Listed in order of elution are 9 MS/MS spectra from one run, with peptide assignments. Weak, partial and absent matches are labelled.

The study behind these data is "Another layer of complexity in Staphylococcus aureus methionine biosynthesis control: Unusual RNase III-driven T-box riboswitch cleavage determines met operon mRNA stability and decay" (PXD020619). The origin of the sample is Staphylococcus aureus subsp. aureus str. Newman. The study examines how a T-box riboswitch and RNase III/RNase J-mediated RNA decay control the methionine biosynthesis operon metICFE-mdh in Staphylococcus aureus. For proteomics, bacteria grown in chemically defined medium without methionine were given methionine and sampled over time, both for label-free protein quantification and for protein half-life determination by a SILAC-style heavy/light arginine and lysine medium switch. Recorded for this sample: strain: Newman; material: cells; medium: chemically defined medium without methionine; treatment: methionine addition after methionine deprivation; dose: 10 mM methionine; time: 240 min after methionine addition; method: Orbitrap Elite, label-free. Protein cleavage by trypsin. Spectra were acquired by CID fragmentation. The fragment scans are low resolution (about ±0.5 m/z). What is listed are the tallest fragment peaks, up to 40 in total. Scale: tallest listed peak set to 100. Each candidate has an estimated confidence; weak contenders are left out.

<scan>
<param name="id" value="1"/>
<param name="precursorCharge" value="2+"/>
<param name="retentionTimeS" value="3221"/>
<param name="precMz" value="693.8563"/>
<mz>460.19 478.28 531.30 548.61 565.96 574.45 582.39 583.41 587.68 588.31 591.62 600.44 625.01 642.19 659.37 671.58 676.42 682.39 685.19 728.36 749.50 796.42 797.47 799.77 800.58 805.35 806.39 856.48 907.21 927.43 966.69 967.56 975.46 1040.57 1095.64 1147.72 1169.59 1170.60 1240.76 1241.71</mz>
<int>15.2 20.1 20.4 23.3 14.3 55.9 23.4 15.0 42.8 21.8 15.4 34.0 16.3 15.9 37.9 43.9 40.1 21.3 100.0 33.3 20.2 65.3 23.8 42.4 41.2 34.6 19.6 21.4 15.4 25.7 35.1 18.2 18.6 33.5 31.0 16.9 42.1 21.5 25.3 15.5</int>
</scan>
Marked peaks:
531.30  y5
659.37  y6
796.42  y7
966.69  y9
1095.64  y10
548.61  y10(2+)
478.28  b4
728.36  b6
856.48  b7
927.43  b8
1040.57  b9
1169.59  b10
1240.76  b11
460.19  b4-H2O
685.19  p-H2O(2+)
797.47  y7 isotope
967.56  y9 isotope
1170.60  b10 isotope
1241.71  b11 isotope
Possible identities:
* (cam)-FSEGLHQAIEAK (0.70)

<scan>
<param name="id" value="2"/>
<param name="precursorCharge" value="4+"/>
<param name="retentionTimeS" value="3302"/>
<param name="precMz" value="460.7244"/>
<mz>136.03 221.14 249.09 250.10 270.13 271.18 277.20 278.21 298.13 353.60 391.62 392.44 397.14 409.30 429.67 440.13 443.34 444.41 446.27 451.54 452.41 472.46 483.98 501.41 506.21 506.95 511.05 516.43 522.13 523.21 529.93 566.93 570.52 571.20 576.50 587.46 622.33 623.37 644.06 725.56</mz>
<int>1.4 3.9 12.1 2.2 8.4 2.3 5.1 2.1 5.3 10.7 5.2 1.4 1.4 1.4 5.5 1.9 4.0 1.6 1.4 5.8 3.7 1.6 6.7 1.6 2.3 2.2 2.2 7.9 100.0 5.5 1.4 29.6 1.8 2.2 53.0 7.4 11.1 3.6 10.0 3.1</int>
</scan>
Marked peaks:
451.54  y3
353.60  y9(3+)
587.46  y10(2+)
644.06  y11(2+)
725.56  y12(2+)
576.50  y14(3+)
277.20  b2
522.13  y13(3+) or y4
Possible identities:
* IYNYIN(deam)DRGAHAEFR (0.60)
* IYN(deam)YINDRGAHAEFR (0.05)
Positional isomers that this scan does not fully resolve.

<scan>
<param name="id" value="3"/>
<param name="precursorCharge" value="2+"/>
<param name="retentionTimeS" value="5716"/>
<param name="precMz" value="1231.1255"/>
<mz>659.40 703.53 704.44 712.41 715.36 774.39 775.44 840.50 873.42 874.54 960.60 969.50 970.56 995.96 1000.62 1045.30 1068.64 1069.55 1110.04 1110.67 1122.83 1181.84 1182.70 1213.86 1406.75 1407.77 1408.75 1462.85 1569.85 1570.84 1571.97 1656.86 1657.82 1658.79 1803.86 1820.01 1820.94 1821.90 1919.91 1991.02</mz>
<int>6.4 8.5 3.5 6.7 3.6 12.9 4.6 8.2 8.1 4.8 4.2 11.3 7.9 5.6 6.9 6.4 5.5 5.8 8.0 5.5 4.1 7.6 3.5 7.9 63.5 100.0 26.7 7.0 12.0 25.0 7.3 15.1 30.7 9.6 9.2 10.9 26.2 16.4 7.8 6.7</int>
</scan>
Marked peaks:
712.41  y6
840.50  y7
969.50  y8
1068.64  y9
1181.84  y10
1407.77  y12
1570.84  y13
1657.82  y14
1820.94  y15
1919.91  y16
960.60  y16(2+)
1991.02  y17
995.96  y17(2+)
1110.04  y19(2+)
1803.86  y15-NH3
873.42  b8-H2O
874.54  b8-H2O isotope
970.56  y8 isotope
1182.70  y10 isotope
1408.75  y12 isotope
1571.97  y13 isotope
1658.79  y14 isotope
1821.90  y15 isotope
Possible identities:
* IEEVAVYSYPQ(deam)LVEQHEITGR (0.80)
* IEEVAVYSYPQLVEQ(deam)HEITGR (0.05)
From protein: Pantothenate synthetase (panC, A6QK85)

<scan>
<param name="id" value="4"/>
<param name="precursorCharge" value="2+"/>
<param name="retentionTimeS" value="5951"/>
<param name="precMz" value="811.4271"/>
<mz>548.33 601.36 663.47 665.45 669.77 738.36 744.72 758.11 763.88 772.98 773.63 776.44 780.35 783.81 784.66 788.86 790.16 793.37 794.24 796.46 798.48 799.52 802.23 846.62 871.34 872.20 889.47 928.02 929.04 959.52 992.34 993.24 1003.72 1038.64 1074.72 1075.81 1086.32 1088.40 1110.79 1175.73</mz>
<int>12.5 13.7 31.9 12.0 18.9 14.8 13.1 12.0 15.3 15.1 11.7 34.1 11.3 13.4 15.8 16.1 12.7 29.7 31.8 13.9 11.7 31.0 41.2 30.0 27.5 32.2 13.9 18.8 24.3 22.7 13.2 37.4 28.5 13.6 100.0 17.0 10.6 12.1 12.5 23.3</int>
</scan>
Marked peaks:
663.47  y6
776.44  y7
889.47  y8
1003.72  y9
1074.72  y10
1175.73  y11
548.33  b5
846.62  b8
959.52  b9
601.36  b6-H2O
802.23  p-H2O(2+)
1075.81  y10 isotope
Possible identities:
* (+26)-SGIYTANLINSSDIK (0.80)

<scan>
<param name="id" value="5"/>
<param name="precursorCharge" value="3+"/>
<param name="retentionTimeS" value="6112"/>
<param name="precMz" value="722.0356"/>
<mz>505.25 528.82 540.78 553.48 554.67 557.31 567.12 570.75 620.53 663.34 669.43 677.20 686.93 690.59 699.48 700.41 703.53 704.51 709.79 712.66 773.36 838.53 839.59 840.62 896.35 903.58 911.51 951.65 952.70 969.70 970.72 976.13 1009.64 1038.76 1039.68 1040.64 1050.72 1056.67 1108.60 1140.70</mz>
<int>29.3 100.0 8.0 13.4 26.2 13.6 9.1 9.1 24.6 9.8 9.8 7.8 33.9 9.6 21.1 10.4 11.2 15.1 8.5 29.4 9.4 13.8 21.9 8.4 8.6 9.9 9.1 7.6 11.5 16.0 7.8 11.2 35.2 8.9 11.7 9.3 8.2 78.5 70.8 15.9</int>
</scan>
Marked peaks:
1056.67  y10
528.82  y10(2+)
699.48  y13(2+)
896.35  b7
505.25  b8(2+)
1108.60  b9
903.58  b16(2+)
1009.64  b8 or b18(2+)
Possible identities:
* (cam)-SYMDRGELVPDEVTVGIVK (0.30)

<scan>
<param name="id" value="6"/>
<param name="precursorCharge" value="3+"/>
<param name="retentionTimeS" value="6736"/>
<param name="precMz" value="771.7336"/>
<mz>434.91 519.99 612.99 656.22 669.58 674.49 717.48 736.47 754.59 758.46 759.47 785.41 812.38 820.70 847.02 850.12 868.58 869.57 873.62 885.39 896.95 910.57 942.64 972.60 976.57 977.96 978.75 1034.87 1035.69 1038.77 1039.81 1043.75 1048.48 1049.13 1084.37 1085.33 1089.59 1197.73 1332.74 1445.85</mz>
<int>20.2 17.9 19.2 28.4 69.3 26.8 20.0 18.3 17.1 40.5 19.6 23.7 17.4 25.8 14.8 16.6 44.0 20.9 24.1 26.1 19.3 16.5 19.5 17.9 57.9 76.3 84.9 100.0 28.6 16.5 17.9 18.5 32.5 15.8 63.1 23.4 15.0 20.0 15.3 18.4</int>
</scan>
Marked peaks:
674.49  y6
868.58  y7
434.91  y7(2+)
1038.77  y9
519.99  y9(2+)
612.99  y11(2+)
669.58  y12(2+)
1048.48  y18(2+)
976.57  b8
1089.59  b9
1332.74  b12
1445.85  b13
820.70  b14(2+)
885.39  b15(2+)
977.96  b17(2+)
1034.87  b18(2+)
1084.37  b19(2+)
736.47  a6
869.57  y7 isotope
Possible identities:
* AFEFRLPDIGEGIH(cam)EGEIVK (0.90)
PTMs: carbamidomethylation on H14 | Matched intensity: 58% | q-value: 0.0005

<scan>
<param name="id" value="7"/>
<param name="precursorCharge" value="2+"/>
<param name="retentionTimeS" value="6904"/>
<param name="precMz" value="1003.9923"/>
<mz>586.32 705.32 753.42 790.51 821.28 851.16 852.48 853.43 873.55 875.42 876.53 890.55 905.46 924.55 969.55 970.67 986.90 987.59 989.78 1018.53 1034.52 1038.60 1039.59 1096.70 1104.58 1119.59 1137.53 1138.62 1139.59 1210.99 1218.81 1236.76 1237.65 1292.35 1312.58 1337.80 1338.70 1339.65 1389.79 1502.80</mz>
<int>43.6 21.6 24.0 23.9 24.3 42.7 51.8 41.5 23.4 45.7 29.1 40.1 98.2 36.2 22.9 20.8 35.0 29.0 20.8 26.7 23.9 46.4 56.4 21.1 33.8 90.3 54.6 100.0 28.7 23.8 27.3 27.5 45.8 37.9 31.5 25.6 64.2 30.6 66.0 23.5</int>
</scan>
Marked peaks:
705.32  y6
852.48  y7
1038.60  y9
1137.53  y10
1236.76  y11
1337.80  y12
969.55  b9
1218.81  y11-H2O
753.42  b7-H2O
Possible identities:
* (cam)-AQENGLTVVDAFNFEAPK (0.20)
* AQE(cam)NGLTVVDAFNFEAPK (0.10)
Positional isomers that this scan does not fully resolve.

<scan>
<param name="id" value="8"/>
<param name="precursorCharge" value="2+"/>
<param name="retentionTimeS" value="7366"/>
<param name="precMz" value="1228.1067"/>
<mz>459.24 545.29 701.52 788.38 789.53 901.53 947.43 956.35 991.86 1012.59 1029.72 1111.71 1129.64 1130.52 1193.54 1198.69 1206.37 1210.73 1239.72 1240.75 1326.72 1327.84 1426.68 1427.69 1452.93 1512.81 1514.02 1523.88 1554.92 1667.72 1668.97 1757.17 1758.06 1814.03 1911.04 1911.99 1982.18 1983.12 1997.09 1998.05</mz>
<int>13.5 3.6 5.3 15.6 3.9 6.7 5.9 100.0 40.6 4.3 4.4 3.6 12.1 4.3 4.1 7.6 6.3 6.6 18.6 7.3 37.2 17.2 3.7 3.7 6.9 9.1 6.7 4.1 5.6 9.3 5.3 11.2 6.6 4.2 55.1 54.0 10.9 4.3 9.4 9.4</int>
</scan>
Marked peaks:
459.24  y4
701.52  y7
788.38  y8
901.53  y9
1029.72  y10
1239.72  y12
1326.72  y13
1512.81  y14
1757.17  y16
1814.03  y17
1911.04  y18
956.35  y18(2+)
1982.18  y19
991.86  y19(2+)
545.29  b5
1129.64  b10
1426.68  b13
1554.92  b14
1667.72  b15
1997.09  b19
1012.59  y10-NH3
1111.71  b10-H2O
1198.69  b11-H2O
789.53  y8 isotope
1130.52  b10 isotope
1240.75  y12 isotope
1327.84  y13 isotope
1427.69  b13 isotope
1758.06  y16 isotope
1911.99  y18 isotope
1983.12  y19 isotope
1998.05  b19 isotope
Possible identities:
* VN(deam)C(cam)VAPGPFWSPLQISGGQPQSK (0.90)
PTMs: deamidation on N2 and carbamidomethylation on C3 | Matched intensity: 92% | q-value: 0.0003 | From protein: Oxidoreductase, short chain dehydrogenase/reductase family protein (NWMN_2229, A0A0H3KEP6)

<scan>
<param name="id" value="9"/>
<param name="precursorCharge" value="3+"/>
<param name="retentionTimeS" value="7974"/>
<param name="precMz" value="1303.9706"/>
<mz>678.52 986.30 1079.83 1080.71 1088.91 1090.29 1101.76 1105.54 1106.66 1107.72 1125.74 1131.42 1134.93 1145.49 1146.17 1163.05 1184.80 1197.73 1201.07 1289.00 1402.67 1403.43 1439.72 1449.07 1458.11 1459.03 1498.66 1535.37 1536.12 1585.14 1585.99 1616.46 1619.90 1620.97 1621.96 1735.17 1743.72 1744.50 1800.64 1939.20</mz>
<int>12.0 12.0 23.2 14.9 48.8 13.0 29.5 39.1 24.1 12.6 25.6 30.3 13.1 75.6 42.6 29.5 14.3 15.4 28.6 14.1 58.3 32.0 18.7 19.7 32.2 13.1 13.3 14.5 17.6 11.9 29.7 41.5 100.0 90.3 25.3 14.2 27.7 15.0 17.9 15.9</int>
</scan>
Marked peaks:
678.52  y6
986.30  y17(2+)
1402.67  y24(2+)
1535.37  y26(2+)
1585.99  y27(2+)
1105.54  b9
1088.91  b18(2+)
1145.49  b19(2+)
1439.72  b24(2+)
1616.46  b27(2+)
1101.76  b28(3+)
1743.72  b30(2+)
1163.05  b30(3+)
1800.64  b31(2+)
1184.80  b20-H2O(2+)
1735.17  b30-H2O(2+) or b30-NH3(2+)
1106.66  b9 isotope
Possible identities:
* YSLFDITHQPELC(cam)AYVTHLPVDN(deam)YHTDAAILYK isolated at M+1 (0.50)
* YSLFDITHQ(deam)PELC(cam)AYVTHLPVDNYHTDAAILYK isolated at M+1 (0.40)
From protein: Uroporphyrinogen decarboxylase (hemE, A6QI15)